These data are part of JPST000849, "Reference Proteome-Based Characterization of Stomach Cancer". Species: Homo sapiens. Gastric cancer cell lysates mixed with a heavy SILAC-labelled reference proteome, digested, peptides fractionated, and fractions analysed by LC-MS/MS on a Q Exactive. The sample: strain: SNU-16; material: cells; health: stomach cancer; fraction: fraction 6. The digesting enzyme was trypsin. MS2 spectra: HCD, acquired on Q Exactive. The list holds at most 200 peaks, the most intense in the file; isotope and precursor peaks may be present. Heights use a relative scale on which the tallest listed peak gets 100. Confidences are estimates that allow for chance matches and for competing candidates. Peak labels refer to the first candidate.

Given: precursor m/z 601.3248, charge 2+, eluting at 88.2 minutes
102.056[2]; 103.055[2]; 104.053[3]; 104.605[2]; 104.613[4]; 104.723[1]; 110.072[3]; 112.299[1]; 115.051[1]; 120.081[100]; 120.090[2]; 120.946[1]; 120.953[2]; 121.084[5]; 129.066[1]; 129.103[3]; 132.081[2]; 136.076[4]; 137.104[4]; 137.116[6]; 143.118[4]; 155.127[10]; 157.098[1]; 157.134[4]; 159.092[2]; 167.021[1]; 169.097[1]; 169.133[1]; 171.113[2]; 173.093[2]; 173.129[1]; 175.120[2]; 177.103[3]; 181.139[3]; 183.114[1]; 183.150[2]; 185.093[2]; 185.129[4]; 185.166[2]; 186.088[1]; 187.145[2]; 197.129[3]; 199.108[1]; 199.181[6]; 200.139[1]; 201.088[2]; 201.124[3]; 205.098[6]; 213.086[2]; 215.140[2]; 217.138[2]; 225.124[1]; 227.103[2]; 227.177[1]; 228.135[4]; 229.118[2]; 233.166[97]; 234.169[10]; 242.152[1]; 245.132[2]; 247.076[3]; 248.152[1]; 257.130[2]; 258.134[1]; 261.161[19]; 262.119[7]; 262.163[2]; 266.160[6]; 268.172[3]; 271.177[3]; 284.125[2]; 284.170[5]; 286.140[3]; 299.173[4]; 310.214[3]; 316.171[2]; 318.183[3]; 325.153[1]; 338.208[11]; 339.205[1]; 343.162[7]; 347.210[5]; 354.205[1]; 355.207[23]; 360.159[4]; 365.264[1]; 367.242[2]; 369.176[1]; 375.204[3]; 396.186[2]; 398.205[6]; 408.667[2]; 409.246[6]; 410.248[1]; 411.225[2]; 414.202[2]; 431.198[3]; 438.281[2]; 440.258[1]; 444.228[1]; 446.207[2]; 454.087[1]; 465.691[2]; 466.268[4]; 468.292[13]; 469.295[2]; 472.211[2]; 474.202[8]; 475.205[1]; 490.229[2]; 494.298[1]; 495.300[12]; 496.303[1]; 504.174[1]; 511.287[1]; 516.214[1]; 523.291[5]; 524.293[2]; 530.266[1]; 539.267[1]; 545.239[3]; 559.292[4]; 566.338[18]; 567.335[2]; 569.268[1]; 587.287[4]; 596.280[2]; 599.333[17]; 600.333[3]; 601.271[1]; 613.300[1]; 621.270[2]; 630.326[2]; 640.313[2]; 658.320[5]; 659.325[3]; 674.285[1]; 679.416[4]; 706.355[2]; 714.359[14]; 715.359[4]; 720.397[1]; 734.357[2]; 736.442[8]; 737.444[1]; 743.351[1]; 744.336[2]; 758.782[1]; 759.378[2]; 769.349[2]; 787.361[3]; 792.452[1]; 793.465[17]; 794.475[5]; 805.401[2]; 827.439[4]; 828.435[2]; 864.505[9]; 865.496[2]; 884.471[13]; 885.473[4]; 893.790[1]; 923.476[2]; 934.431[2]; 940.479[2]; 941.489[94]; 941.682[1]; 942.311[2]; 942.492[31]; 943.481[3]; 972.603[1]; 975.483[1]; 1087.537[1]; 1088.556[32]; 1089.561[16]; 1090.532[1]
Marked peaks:
immonium E	102.056
immonium M	104.053
GG internal	115.051
immonium F	120.081
y1-H2O	137.116
GL-CO internal	143.118
y1	155.127
LA-CO internal	157.134
GL internal	171.113
AE-CO internal	173.093
FG-CO internal	177.103
LA internal	185.129
AE internal	201.088
LD-CO internal	201.124
FG internal	205.098
ML-CO internal	217.138
GGL internal	228.135
LD internal	229.118
a2	233.166
a2 iso1	234.169
ML internal	245.132
DM internal	247.076
b2	261.161
FGG internal	262.119
b2 iso1	262.163
y2-H2O	266.160
y2	284.170
GLD internal	286.140
MLA internal	316.171
b3	318.183
GGLD internal	343.162
a4	347.210
y3	355.207
LDM internal	360.159
b4	375.204
DMLA internal	431.198
y4	468.292
y4 iso1	469.295
y5	599.333
y5 iso1	600.333
y6	714.359
y6 iso1	715.359
b7	734.357
y7	827.439
y7 iso1	828.435
y8	884.471
y8 iso1	885.473
y9-H2O	923.476
y9	941.489
y9 iso1	942.492
y10	1088.556
y10 iso1	1089.561
Putative peptide: IFGGLDMLAEK[+8.0142] (almost certain, 99%)
Mods: a heavy SILAC label on K11
Theoretical neutral mass: 1200.6304 Da
Error: +3.9 ppm
Bonds covered: 10 of 10
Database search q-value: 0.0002
Organism: Homo sapiens
Measured neutral mass: 1200.635 Da
Order not fixed by the main ion series: none